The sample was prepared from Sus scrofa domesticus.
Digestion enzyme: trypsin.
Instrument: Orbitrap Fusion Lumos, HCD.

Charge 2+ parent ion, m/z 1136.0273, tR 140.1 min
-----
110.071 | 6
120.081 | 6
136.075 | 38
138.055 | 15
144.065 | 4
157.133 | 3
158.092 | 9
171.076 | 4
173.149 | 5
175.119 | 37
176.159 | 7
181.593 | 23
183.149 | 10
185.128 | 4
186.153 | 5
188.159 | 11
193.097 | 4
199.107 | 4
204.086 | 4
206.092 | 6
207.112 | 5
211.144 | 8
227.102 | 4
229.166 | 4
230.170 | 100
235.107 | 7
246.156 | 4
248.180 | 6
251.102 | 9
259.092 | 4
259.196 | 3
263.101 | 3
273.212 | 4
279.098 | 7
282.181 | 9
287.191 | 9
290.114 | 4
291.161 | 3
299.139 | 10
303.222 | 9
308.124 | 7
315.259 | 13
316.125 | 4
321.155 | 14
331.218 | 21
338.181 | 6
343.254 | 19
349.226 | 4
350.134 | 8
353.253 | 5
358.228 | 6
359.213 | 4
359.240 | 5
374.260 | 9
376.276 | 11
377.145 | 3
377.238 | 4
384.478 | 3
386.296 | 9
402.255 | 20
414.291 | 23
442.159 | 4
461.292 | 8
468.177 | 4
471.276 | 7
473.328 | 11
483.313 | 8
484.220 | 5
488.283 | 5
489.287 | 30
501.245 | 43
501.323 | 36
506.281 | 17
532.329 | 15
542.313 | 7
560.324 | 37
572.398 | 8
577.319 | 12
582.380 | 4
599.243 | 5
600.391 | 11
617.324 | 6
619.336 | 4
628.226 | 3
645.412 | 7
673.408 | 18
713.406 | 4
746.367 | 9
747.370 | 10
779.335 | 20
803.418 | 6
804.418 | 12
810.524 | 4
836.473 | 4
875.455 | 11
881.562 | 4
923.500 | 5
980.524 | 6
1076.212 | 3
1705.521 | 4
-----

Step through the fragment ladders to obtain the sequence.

Precursor (2+) at m/z 1136.0273: neutral mass 2270.040 Da.

y-ion ladder, read starting at the C-terminus, from H2O plus a proton (19.018):
y1 175.119: +156.101 = R
y2 338.181: +163.062 = Y
y3 501.245: +163.064 = Y
y5 779.335: +278.090 = a gap that fits D + Y, or F + M, or M + M(+15.99) (order open)
From the final y ion to the full peptide (MH+): 1491.71 = residues left unassigned

b ions, from the N-terminus, starting at a proton (1.007):
b1 331.218: +330.211 = T with the terminal +229.16
b2 402.255: +71.037 = A
b3 489.287: +87.032 = S
b4 560.324: +71.037 = A
b5 673.408: +113.084 = L/I
b6 836.473: +163.065 = Y
b7 923.500: +87.027 = S
b8 980.524: +57.024 = G

The complement of y 779.335 lies 512.20 from b 980.524: residues left unassigned

From these steps alone: (tmt)-TASALYSG[512.20][278.090]YYR. I and L are not distinguished.

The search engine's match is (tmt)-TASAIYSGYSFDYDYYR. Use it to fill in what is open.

YSFD accounts for the 512.20 gap (calc. 512.191).
YD accounts for the 278.090 gap (calc. 278.090).
Peptide mass: 2270.037 Da (calculated).

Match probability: 99%
Fragment matches:
175.12,y1
338.18,y2
501.25,y3
779.34,y5
331.22,b1
402.26,b2
489.29,b3
560.32,b4
673.41,b5
836.47,b6
923.50,b7
980.52,b8
158.09,y1-NH3
321.16,y2-NH3
484.22,y3-NH3
599.24,y4-NH3
471.28,b3-H2O
542.31,b4-H2O
303.22,a1
374.26,a2
461.29,a3
532.33,a4
645.41,a5
290.11,int. YSG-H2O
308.12,int. YSG
350.13,int. SFD
442.16,int. YDY
120.08,imm(F)
136.08,imm(Y)
230.17,intact tag